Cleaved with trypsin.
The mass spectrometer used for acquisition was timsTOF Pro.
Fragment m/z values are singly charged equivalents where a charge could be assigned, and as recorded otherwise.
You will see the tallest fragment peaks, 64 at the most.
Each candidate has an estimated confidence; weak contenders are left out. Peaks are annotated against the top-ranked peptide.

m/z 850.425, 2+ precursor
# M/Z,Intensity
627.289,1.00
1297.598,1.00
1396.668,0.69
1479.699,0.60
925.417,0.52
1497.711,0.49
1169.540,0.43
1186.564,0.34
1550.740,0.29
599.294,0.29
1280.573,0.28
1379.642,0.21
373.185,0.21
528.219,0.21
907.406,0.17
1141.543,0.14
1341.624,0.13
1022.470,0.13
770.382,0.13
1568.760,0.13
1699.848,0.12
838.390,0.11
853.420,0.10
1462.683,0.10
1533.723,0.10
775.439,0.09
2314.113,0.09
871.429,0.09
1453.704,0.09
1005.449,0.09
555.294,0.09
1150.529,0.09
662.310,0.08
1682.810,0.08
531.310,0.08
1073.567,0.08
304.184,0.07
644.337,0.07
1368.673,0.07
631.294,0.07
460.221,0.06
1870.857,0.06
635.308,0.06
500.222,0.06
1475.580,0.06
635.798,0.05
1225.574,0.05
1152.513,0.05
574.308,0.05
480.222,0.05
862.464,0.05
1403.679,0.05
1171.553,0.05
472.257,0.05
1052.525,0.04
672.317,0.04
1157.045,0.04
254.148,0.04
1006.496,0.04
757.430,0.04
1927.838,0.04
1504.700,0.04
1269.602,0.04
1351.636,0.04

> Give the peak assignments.
y3 +TAL	304.184
y5 +QV	531.310
y7 +PF	775.439
y8 +S	862.464
y10 +PN	1073.567
b5	528.219
b6 +V	627.289
b8 +PN	838.390
b9 +S	925.417
b10 +P	1022.470
b11 +F	1169.540
b12 +Q	1297.598
b13 +V	1396.668
b14 +T	1497.711
b15 +A	1568.760
y7-18	757.430
b9-18	907.406
b10-17	1005.449
b11-17	1152.513
b12-17	1280.573
b13-17	1379.642
b14-18	1479.699
b15-18	1550.740
a5	500.222
a6	599.294
a11	1141.543
a12	1269.602
a13	1368.673
prec	1699.848
int(PFQ)	373.185
int(SPFQ)	460.221
int(PFQV)	472.257
int(PFQVTA)	644.337

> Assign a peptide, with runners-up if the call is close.
FGGEHVPNSPFQVTAL, probability 99%

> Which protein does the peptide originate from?
Filamin-A (FLNA, P21333), residues 1726 to 1741.

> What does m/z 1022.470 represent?
The ion at m/z 1022.470 is b10, corresponding to the first 10 residues (FGGEHVPNSP), charge 1+.